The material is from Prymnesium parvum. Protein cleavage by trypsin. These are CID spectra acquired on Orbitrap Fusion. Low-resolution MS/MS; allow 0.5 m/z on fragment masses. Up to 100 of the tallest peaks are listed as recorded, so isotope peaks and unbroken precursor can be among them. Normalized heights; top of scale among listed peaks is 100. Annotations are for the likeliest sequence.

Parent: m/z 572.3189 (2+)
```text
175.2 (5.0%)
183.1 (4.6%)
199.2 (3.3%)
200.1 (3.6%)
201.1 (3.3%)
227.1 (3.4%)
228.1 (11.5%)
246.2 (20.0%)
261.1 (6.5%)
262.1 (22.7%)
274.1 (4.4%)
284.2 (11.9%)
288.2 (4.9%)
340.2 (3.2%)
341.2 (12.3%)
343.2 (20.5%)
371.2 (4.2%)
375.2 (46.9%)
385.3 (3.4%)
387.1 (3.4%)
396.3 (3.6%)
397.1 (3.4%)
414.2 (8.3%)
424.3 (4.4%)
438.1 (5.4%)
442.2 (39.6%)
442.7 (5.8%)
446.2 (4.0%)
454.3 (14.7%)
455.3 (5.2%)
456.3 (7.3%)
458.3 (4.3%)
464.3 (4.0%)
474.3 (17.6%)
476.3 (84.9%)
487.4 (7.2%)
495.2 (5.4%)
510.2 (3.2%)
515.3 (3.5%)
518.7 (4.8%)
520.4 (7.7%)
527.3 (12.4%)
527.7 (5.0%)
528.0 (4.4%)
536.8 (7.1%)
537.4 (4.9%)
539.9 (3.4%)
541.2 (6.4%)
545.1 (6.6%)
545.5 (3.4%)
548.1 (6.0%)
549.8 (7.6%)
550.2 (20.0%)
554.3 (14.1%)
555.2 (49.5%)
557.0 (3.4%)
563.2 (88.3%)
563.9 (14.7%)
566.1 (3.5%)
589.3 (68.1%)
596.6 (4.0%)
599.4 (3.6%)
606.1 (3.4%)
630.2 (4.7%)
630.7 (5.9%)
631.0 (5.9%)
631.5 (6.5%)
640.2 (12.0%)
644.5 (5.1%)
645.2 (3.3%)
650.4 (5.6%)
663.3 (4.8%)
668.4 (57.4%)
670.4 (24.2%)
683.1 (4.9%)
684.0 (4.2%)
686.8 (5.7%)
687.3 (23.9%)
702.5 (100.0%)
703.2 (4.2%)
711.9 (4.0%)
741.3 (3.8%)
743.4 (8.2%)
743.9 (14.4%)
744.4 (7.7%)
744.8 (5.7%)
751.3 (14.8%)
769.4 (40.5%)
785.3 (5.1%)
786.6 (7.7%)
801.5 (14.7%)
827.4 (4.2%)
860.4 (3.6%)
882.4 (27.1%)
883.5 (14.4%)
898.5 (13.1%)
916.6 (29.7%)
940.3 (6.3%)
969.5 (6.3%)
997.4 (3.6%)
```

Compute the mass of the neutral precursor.
1142.623 Da, obtained as 2 × (m/z − 1.00728).

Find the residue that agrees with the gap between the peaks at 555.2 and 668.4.
With a residue mass of 113.1, leucine or isoleucine (L/I) matches the gap of 113.2.

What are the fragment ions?
y1 = 175.2; a3 = 200.1; b3 = 228.1; y2 = 246.2; b4 = 343.2; y3 = 375.2; b5-H2O = 424.3; b5 = 442.2; y4 = 476.3; a6 = 527.3; b6 = 555.2; parent-H2O²⁺ = 563.2; y5 = 589.3; b7-H2O = 650.4; b7 = 668.4; y6 = 702.5; b8 = 769.4; y7 = 801.5; b9 or y8-H2O = 898.5; y8 = 916.6; b10 = 969.5

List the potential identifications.
AGVDVLLTEAR
Confidence: high

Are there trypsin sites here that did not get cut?
It has none.

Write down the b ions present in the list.
b3, b4, b5, b6, b7, b8 and b10.

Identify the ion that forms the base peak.
m/z 702.5 = y6; the last 6 residues (LLTEAR), charge 1+.